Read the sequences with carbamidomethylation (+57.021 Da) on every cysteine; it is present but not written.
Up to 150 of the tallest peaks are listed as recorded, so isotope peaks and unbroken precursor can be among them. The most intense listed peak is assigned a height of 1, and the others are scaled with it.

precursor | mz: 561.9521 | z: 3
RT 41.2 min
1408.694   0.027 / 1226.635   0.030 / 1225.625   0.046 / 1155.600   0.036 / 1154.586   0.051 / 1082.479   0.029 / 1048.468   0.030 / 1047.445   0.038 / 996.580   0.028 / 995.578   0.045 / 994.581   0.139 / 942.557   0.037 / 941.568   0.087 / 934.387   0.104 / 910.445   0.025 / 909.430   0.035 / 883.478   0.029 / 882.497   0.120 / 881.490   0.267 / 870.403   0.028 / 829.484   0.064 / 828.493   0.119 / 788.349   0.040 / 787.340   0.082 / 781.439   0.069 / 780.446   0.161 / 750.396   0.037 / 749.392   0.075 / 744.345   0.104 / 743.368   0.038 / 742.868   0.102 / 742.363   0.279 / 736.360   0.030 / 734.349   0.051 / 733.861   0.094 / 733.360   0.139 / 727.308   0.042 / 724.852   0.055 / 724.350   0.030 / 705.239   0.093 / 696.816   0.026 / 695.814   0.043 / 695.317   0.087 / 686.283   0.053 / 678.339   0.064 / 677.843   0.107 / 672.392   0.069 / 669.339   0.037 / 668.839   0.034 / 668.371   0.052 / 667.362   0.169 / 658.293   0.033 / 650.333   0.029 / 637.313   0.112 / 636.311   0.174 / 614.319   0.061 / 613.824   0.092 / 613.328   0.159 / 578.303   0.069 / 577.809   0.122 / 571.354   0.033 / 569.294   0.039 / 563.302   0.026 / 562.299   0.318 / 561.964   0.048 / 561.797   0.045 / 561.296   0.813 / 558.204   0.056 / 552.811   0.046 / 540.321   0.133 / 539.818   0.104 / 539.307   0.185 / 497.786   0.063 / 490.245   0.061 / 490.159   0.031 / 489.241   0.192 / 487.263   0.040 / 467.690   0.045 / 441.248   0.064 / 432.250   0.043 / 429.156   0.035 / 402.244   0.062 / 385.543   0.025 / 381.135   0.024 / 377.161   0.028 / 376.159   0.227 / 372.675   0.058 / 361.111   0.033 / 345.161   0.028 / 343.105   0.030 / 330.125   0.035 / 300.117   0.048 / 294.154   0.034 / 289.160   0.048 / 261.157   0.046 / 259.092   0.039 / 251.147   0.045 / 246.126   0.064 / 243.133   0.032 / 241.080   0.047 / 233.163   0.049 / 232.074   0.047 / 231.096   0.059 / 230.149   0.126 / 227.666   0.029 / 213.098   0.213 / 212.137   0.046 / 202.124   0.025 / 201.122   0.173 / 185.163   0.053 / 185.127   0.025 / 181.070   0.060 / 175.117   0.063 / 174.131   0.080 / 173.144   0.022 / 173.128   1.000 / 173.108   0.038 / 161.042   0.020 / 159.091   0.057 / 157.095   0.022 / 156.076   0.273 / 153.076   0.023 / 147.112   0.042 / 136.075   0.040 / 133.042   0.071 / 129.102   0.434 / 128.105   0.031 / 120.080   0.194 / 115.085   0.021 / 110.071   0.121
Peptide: SIEEACLTLQHLNR (firm)
Precursor mass error: -3.9 ppm; Explained intensity: 41%; Bonds covered: 12 of 13; Taxon: Homo sapiens
Fragment assignments:
| m/z | ion |
|---|---|
| 173.128 | a2 |
| 742.363 | y12^2 |
| 881.490 | y7 |
| 539.307 | y4 |
| 201.122 | b2 |
| 667.362 | y5 |
| 780.446 | y6 |
| 613.328 | y10^2 |
| 733.360 | y12-H2O^2 |
| 994.581 | y8 |
| 577.809 | y9^2 |
| 110.071 | immonium H |
| 882.497 | y7+i |
| 677.843 | y11^2 |
| 742.868 | y12^2+i |
| 733.861 | y12-H2O^2+i |
| 174.131 | a2+i |
| 133.042 | immonium C(cam) |
| 678.339 | y11^2+i |
| 441.248 | y7^2 |
| 497.786 | y8^2 |
| 175.117 | y1 |
| 402.244 | y3 |
| 231.096 | internal EE-CO |
| 668.371 | y5+i |
| 1154.586 | y9 |
| 289.160 | y2 |
| 232.074 | internal AC |
| 241.080 | internal EE-H2O |
| 1225.625 | y10 |
| 251.147 | internal HL |
| 995.578 | y8+i |
| 432.250 | y7-H2O^2 |
| 569.294 | y9-NH3^2 |
| 259.092 | internal EE |
| 743.368 | y12^2+2i |
| 669.339 | y11-NH3^2 |
| 668.839 | y11-H2O^2 |
| 243.133 | internal IE |
| 490.159 | internal EEAC |
| 1226.635 | y10+i |
| 650.333 | y5-NH3 |
| 996.580 | y8+2i |
| 202.124 | b2+i |

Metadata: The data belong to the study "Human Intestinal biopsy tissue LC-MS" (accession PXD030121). Source species: Homo sapiens. Enzymatic digestion was performed using trypsin. The fragmentation method was HCD, and the measurements were made on Orbitrap Exploris 480.